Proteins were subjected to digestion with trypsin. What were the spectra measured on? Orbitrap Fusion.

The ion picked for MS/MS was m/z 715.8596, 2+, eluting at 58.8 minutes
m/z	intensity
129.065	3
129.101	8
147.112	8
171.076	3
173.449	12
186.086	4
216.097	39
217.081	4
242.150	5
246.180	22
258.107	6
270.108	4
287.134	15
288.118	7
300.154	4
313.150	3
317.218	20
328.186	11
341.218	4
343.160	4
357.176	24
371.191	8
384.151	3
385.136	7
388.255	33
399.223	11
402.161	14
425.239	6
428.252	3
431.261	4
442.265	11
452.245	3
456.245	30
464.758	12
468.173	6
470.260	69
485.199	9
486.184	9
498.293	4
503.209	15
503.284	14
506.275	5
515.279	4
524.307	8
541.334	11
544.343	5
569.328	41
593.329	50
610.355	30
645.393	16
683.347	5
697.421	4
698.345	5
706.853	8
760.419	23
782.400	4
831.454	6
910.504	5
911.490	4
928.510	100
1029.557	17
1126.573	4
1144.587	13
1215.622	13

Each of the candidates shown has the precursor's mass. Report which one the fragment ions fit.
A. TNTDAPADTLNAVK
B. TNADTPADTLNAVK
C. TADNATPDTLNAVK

Option B, TNADTPADTLNAVK. b and y ions with a match: 13 for A, 18 for B and 11 for C.

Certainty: high
Peak assignments: y(1) = 147.112; y(2) = 246.180; y(3) = 317.218; y(4) = 431.261; y(5) = 544.343; y(6) = 645.393; y(7) = 760.419; y(8) = 831.454; y(9) = 928.510; y(9)^2+ = 464.758; y(10) = 1029.557; y(10)^2+ = 515.279; y(11) = 1144.587; y(12) = 1215.622; b(2) = 216.097; b(3) = 287.134; b(4) = 402.161; b(5) = 503.209; y(1)-H2O = 129.101; y(9)-H2O = 910.504; y(9)-NH3 = 911.490; y(9)-NH3^2+ = 456.245; y(10)-H2O^2+ = 506.275; y(11)-H2O = 1126.573; b(3)-NH3 = 270.108; b(4)-H2O = 384.151; b(4)-NH3 = 385.136; b(5)-H2O = 485.199; b(5)-NH3 = 486.184; precursor-H2O^2+ = 706.853; internal-NA = 186.086; internal-DT = 217.081; internal-ADT = 288.118